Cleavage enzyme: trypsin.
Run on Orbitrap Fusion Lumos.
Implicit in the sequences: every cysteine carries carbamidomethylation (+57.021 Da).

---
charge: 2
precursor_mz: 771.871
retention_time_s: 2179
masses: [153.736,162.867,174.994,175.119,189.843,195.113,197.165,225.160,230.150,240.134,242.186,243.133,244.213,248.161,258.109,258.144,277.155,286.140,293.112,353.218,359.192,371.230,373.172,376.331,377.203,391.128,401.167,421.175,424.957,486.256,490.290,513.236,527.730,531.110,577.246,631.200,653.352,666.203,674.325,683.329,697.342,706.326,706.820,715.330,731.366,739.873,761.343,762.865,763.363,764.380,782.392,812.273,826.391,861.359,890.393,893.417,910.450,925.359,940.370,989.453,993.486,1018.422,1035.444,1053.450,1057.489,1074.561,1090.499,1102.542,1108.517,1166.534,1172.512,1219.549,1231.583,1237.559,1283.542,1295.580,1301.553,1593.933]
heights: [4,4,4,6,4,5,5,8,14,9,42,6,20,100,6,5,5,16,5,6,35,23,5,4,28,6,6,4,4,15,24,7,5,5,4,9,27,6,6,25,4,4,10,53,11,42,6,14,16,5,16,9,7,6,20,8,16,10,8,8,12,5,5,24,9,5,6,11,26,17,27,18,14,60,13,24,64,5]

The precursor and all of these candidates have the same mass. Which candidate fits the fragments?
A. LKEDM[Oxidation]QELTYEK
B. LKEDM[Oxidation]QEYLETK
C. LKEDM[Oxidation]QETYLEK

B
Matched b and y ions stand at 12 for A, 18 for B and 12 for C.

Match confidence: 0.99
Identified fragments: [(225.160, "b2-NH3+"), (230.150, "y2-H2O+"), (240.134, "KE-H2O internal"), (242.186, "b2+"), (243.133, "LE internal"), (248.161, "y2+"), (258.109, "QE internal"), (258.144, "KE internal"), (277.155, "YL internal"), (293.112, "EY internal"), (353.218, "b3-H2O+"), (359.192, "y3-H2O+"), (371.230, "b3+"), (373.172, "KED internal"), (377.203, "y3+"), (391.128, "DM[Oxidation]Q internal"), (421.175, "QEY internal"), (486.256, "b4+"), (490.290, "y4+"), (653.352, "y5+"), (683.329, "y11-CH4SO++"), (706.326, "y11-H2O++"), (706.820, "y11-NH3++"), (715.330, "y11++"), (739.873, "prec-CH4SO++"), (761.343, "b6+"), (762.865, "prec-H2O++"), (763.363, "prec-NH3++"), (764.380, "y6-H2O+"), (782.392, "y6+"), (826.391, "b7-CH4SO+"), (890.393, "b7+"), (893.417, "y7-NH3+"), (910.450, "y7+"), (989.453, "b8-CH4SO+"), (993.486, "y8-CH4SO+"), (1035.444, "b8-H2O+"), (1053.450, "b8+"), (1057.489, "y8+"), (1102.542, "b9-CH4SO+"), (1108.517, "y9-CH4SO+"), (1166.534, "b9+"), (1172.512, "y9+"), (1231.583, "b10-CH4SO+"), (1237.559, "y10-CH4SO+"), (1283.542, "y10-H2O+"), (1295.580, "b10+"), (1301.553, "y10+")]